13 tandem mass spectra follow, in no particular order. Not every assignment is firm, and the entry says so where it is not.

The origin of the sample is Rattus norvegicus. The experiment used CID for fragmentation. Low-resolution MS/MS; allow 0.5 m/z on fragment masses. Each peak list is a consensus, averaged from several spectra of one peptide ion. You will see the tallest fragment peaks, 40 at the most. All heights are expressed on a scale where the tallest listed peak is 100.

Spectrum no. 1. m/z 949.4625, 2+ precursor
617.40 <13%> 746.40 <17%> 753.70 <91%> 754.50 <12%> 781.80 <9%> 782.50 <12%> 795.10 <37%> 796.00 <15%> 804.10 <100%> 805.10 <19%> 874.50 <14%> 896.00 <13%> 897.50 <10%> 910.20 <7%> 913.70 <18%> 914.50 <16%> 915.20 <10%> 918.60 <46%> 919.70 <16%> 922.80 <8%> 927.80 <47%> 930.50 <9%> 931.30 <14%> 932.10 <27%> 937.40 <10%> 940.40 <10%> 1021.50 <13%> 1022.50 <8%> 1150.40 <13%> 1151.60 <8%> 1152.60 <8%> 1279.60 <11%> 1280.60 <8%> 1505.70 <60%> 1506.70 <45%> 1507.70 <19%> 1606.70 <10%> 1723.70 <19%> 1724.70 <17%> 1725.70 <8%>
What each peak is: 617.40 = y5; 746.40 = y6; 874.50 = y7; 1021.50 = y8; 1279.60 = y10; 1505.70 = y12; 753.70 = y12 2+; 1606.70 = y13; 804.10 = y13 2+; 1152.60 = b9; 1723.70 = b14; 795.10 = y13-H2O 2+; 940.40 = precursor-H2O 2+; 1022.50 = y8 isotope; 1280.60 = y10 isotope; 1506.70 = y12 isotope; 1724.70 = b14 isotope
Likeliest peptide: YKTPEEEFKEVEVDR
Conf.: very strong, 99%
Not ruled out: -
Monoisotopic mass: 1896.9105 Da

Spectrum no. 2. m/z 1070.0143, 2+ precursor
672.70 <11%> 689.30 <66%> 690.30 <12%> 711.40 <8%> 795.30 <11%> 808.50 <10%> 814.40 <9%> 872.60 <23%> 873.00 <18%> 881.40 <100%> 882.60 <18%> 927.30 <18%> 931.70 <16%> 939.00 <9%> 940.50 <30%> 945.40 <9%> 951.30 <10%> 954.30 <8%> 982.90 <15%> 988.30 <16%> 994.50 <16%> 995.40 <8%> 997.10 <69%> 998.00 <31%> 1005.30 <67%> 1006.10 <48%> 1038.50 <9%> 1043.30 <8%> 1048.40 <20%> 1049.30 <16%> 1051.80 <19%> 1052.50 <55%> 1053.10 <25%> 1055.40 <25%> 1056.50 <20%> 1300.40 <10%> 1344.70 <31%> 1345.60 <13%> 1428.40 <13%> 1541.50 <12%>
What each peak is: 711.40 = y6; 1344.70 = y11; 881.40 = y15 2+; 939.00 = y16 2+; 795.30 = b7; 951.30 = b8; 1300.40 = b11; 1541.50 = b13; 940.50 = b16 2+; 997.10 = b17 2+; 1048.40 = b9-H2O; 1049.30 = b9-H2O isotope; 1345.60 = y11 isotope
Likeliest peptide: YVDSSQDRDPHQLNSHLK
Conf.: very strong, 99%
Not ruled out: -
Monoisotopic mass: 2138.0141 Da

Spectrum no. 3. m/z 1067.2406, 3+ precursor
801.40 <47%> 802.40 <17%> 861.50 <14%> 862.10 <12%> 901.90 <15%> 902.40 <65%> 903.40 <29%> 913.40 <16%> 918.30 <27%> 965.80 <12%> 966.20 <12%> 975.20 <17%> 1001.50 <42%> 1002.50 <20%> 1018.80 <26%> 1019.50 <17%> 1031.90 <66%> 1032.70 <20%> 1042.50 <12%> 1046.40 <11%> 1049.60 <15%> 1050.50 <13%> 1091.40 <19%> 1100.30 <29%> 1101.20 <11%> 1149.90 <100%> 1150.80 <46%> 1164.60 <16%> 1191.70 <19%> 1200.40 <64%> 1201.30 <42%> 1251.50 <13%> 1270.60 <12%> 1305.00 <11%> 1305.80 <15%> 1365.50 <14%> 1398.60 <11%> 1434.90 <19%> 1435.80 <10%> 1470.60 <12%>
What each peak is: 801.40 = y7; 902.40 = y8; 1001.50 = y9; 1164.60 = y10; 1251.50 = y11; 1365.50 = y12; 965.80 = y17 2+; 913.40 = b8; 1042.50 = b9; 1270.60 = b11; 1398.60 = b12; 861.50 = b15 2+; 975.20 = b17 2+; 1100.30 = b19 2+; 1149.90 = b20 2+; 1434.90 = b25 2+; 1018.80 = b18 2+ or b27 3+; 1200.40 = b21 2+ or y21 2+; 802.40 = y7 isotope; 903.40 = y8 isotope; 1002.50 = y9 isotope
Likeliest peptide: YSHDIALLELDKPLILNSYVTPIC(+57.02)VANK
Conf.: very strong, 99%
Not ruled out: -
Monoisotopic mass: 3198.6999 Da

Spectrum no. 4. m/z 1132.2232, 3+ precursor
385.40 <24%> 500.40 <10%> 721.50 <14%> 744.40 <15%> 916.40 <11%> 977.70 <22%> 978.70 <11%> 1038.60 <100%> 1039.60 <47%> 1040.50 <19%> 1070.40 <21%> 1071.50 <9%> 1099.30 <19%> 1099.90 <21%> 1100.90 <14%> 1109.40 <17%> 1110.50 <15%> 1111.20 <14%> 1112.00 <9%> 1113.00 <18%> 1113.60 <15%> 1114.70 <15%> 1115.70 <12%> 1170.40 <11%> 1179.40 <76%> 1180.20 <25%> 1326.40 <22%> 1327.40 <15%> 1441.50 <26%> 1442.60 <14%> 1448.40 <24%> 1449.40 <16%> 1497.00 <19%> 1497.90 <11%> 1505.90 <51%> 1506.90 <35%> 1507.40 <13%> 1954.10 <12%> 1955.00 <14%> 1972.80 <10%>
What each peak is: 385.40 = y3; 500.40 = y4; 744.40 = y6; 916.40 = y8; 1070.40 = y10; 1441.50 = y14; 721.50 = y14 2+; 1179.40 = y22 2+; 1038.60 = b9; 1954.10 = b17; 977.70 = b17 2+; 1326.40 = b25 2+; 1448.40 = b27 2+; 1505.90 = b28 2+; 1039.60 = b9 isotope; 1071.50 = y10 isotope; 1442.60 = y14 isotope; 1955.00 = b17 isotope
Likeliest peptide: YLPRPAKPDPNLYEALDGGKEGPGDEDDPLR
Conf.: strong, 90%
Not ruled out: -
Monoisotopic mass: 3393.6477 Da

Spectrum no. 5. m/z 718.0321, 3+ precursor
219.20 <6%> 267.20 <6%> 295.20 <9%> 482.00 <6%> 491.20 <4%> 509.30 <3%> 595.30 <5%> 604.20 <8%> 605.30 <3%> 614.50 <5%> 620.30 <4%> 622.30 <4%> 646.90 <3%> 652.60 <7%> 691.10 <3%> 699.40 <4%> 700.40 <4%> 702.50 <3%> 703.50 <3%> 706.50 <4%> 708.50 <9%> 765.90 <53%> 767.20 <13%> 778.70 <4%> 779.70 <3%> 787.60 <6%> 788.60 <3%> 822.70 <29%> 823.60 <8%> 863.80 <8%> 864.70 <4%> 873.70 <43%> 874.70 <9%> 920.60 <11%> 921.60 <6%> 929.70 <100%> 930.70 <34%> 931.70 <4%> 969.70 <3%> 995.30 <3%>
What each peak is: 652.60 = y11 2+; 765.90 = y13 2+; 822.70 = y14 2+; 929.70 = y16 2+; 295.20 = b2; 509.30 = b4; 622.30 = b5; 863.80 = y15-H2O 2+; 920.60 = y16-H2O 2+; 491.20 = b4-H2O; 267.20 = a2
Likeliest peptide: YMLTIVQDILHFEM(+15.99)PASK
Conf.: strong, 90%
Not ruled out: -
Monoisotopic mass: 2151.0744 Da

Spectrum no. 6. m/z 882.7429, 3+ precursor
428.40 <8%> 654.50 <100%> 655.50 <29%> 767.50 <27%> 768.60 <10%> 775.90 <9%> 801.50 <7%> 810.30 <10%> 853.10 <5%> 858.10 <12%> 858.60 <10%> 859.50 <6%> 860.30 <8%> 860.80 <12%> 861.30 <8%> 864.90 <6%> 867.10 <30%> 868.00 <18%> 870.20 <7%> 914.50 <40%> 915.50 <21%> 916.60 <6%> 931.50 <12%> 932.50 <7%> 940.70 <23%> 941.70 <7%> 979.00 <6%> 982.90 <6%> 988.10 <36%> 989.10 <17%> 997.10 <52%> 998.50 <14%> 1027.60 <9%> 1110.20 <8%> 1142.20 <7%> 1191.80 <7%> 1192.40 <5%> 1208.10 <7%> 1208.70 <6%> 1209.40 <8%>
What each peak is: 428.40 = y4; 654.50 = y6; 767.50 = y7; 914.50 = y8; 1027.60 = y9; 1142.20 = y20 2+; 1191.80 = y21 2+; 1209.40 = b11; 810.30 = b14 2+; 867.10 = b15 2+; 940.70 = b16 2+; 997.10 = b17 2+; 1110.20 = b19 2+; 1208.10 = b21 2+; 801.50 = b14-H2O 2+; 858.10 = b15-H2O 2+; 931.50 = b16-H2O 2+; 988.10 = b17-H2O 2+; 655.50 = y6 isotope; 768.60 = y7 isotope; 915.50 = y8 isotope
Likeliest peptide: YTVDADDRSGEYSC(+57.02)IFLPEPVGR
Conf.: strong, 90%
Not ruled out: -
Monoisotopic mass: 2645.2068 Da

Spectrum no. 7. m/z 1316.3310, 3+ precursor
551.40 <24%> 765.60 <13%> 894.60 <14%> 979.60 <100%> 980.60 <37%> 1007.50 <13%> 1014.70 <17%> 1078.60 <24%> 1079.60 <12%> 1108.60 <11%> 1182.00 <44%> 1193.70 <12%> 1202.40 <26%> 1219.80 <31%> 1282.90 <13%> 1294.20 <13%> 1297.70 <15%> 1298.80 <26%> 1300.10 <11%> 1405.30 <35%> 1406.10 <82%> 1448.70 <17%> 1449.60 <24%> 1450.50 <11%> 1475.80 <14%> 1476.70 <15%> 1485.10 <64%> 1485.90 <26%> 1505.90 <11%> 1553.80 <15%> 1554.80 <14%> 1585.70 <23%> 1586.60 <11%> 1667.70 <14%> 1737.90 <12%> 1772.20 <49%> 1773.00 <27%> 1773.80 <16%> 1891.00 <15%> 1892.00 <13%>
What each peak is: 979.60 = y9; 1108.60 = y10; 1405.30 = y25 2+; 1448.70 = y26 2+; 1585.70 = y28 2+; 1772.20 = y31 2+; 1007.50 = b17 2+; 1485.10 = b25 2+; 1475.80 = b25-H2O 2+; 1182.00 = y31 3+ or b20-H2O 2+; 980.60 = y9 isotope
Likeliest peptide: YQLPIYC(+57.02)LSPPVNLLLEHTEEESLEPPEPTPSVR
Conf.: weak, 60%
Not ruled out: -

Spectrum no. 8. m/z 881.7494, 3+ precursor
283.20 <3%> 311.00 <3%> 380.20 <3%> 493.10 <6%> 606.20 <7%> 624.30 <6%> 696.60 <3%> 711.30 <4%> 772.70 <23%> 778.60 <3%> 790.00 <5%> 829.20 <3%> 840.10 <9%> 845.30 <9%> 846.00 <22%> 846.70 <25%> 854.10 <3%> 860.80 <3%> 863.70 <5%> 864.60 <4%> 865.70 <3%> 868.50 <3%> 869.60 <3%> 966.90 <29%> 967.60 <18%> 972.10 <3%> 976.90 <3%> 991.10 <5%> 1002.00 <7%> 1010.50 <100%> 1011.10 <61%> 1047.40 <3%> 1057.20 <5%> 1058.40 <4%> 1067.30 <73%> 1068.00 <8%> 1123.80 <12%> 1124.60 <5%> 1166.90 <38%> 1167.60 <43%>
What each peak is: 966.90 = y17 2+; 1010.50 = y18 2+; 1067.30 = y19 2+; 1123.80 = y20 2+; 1166.90 = y21 2+; 778.60 = y21 3+; 311.00 = b2; 624.30 = b5; 711.30 = b6; 845.30 = y15-H2O 2+; 380.20 = b3-H2O; 283.20 = a2; 772.70 = y21-H2O 3+ or y21-NH3 3+
Likeliest peptide: YFSIISPQEWGAGC(+57.02)PHDFLGAYK
Conf.: strong, 90%
Not ruled out: -
Monoisotopic mass: 2642.2264 Da

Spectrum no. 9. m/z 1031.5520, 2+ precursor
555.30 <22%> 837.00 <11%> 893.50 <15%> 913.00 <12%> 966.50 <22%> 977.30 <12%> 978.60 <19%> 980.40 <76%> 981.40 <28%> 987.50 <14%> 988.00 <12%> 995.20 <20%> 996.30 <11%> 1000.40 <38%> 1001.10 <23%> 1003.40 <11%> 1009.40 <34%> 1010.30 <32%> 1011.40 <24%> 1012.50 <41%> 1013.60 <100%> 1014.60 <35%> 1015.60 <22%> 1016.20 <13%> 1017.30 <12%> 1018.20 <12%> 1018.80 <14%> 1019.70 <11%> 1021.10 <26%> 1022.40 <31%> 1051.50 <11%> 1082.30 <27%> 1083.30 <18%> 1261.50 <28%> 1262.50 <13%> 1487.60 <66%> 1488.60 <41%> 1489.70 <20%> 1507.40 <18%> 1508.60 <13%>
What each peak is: 555.30 = y5; 980.40 = y10; 1051.50 = y11; 1261.50 = y13; 1487.60 = y15; 837.00 = y17 2+; 893.50 = y18 2+; 1011.40 = b9; 1082.30 = b10; 1022.40 = precursor-H2O 2+; 981.40 = y10 isotope; 1083.30 = b10 isotope; 1262.50 = y13 isotope; 1488.60 = y15 isotope
Likeliest peptide: YLLGQPEPLAPGSALPAPDR
Conf.: strong, 90%
Not ruled out: -
Monoisotopic mass: 2061.0895 Da

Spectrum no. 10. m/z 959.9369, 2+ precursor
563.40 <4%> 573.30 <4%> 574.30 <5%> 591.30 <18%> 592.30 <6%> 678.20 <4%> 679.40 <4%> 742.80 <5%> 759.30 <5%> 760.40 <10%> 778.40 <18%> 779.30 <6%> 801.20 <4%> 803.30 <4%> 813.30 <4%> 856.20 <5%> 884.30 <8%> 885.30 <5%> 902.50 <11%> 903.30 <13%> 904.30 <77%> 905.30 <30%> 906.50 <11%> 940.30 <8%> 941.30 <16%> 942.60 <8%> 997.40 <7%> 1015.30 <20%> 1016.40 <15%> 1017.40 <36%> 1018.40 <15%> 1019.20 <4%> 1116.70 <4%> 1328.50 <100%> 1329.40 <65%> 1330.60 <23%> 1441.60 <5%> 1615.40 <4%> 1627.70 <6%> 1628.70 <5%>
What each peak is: 678.20 = y6; 904.30 = y8; 1017.40 = y9; 1328.50 = y12; 1441.60 = y13; 1627.70 = y15; 591.30 = b5; 803.30 = b7; 902.50 = b8; 1015.30 = b9; 573.30 = b5-H2O; 574.30 = b5-NH3; 884.30 = b8-H2O; 997.40 = b9-H2O; 592.30 = b5 isotope; 905.30 = y8 isotope; 1016.40 = b9 isotope; 1018.40 = y9 isotope; 1329.40 = y12 isotope; 1628.70 = y15 isotope
Likeliest peptide: YQADIPDVLPEGDSDER
Conf.: very strong, 99%
Not ruled out: -
Monoisotopic mass: 1917.8592 Da

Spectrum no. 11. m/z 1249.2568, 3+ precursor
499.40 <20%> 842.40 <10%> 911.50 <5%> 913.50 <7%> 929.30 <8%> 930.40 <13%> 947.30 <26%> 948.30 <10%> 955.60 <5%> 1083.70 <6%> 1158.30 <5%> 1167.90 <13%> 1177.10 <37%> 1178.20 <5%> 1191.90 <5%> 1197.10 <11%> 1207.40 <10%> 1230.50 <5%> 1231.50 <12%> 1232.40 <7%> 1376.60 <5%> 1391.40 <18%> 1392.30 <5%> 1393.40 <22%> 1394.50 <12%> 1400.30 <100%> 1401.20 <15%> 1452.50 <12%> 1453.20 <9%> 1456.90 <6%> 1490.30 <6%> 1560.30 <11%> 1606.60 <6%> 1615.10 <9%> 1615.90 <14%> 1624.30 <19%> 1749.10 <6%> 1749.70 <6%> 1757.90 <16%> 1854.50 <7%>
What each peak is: 499.40 = y5; 842.40 = y8; 955.60 = y9; 1083.70 = y10; 1177.10 = y20 2+; 1400.30 = y23 2+; 1456.90 = y24 2+; 947.30 = b9; 1207.40 = b11; 1393.40 = b12; 1452.50 = b24 2+; 1560.30 = b26 2+; 1624.30 = b27 2+; 1757.90 = b30 2+; 1167.90 = y20-H2O 2+; 929.30 = b9-H2O; 930.40 = b9-NH3; 1376.60 = b12-NH3; 1615.10 = b27-H2O 2+; 1391.40 = y23-H2O 2+ or y23-NH3 2+; 948.30 = b9 isotope; 1394.50 = b12 isotope
Likeliest peptide: YGNPNSNSLPYWPVFDYDEQYLQLNTQPAVGR
Conf.: strong, 90%
Not ruled out: -
Monoisotopic mass: 3744.7485 Da

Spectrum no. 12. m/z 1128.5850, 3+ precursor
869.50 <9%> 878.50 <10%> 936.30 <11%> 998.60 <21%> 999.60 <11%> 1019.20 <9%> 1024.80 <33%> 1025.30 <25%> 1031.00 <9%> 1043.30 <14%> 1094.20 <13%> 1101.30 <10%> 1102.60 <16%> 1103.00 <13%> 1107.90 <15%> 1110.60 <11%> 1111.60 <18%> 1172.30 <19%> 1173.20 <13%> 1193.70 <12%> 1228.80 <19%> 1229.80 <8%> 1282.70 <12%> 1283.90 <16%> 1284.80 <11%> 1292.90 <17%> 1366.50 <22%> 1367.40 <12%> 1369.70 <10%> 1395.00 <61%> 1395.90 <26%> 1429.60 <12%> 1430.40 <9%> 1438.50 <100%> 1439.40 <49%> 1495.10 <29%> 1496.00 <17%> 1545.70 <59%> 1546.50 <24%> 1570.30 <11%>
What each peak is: 869.50 = y8; 998.60 = y9; 1111.60 = y10; 1282.70 = y12; 1369.70 = y13; 878.50 = y16 2+; 936.30 = y17 2+; 1043.30 = y19 2+; 1107.90 = y20 2+; 1172.30 = y21 2+; 1228.80 = y22 2+; 1292.90 = y23 2+; 1366.50 = y24 2+; 1395.00 = y25 2+; 1438.50 = y26 2+; 1495.10 = y27 2+; 1545.70 = y28 2+; 1193.70 = b21 2+; 999.60 = y9 isotope
Likeliest peptide: YMTISGFQIEETIDRETSGNLENLLLAVVK
Conf.: very strong, 99%
Not ruled out: -
Monoisotopic mass: 3382.7330 Da

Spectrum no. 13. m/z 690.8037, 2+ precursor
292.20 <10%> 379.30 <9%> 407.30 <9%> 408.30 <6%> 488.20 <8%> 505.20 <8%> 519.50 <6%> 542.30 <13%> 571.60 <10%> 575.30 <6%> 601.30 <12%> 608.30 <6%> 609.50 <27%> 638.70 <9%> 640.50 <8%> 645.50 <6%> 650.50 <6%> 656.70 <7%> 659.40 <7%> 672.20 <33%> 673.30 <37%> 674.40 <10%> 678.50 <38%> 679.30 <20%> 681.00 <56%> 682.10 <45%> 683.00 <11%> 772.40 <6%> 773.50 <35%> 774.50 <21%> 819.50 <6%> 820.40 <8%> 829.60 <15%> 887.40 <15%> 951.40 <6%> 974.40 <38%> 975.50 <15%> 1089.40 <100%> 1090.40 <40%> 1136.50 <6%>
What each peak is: 542.30 = y4; 773.50 = y6; 887.40 = y7; 974.40 = y8; 488.20 = y8 2+; 1089.40 = y9; 609.50 = y10 2+; 292.20 = b2; 407.30 = b3; 608.30 = b5; 379.30 = y3 or a3; 774.50 = y6 isotope; 975.50 = y8 isotope; 1090.40 = y9 isotope
Likeliest peptide: YKDSNAC(+57.02)YGFR
Conf.: very strong, 99%
Not ruled out: -
Monoisotopic mass: 1379.5928 Da